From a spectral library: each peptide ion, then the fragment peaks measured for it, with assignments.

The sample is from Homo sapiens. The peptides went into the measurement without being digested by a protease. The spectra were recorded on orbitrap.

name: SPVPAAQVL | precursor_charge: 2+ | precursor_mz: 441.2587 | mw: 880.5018
Peak m/z	rel. int.	label
70.064	8	P immonium
72.082	100	V immonium
84.045	14	Q-NH3 immonium
84.081	5
86.097	76	L/I immonium
90.056	7
101.072	17	Q immonium
129.066	11
132.102	50	y1
147.077	20
157.097	3	a2
169.098	5	int. PA
173.093	4
185.092	7	b2
218.114	4
231.171	13	y2
240.135	12	int. PAA
257.162	9
262.147	6
284.161	9	b3
368.194	34	int. PAAQ
423.309	4
452.250	16	b5
455.223	7
467.262	10	int. PAAQV
495.291	4	a6
523.291	24	b6
540.317	14
551.368	27
623.351	5	a7
633.334	8	b7-H2O
634.323	5	b7-NH3
636.460	9
651.347	34	b7
664.451	36
682.375	6
707.495	11
735.486	11
750.417	6	b8
809.374	10
$$$$
Probability correct: 99%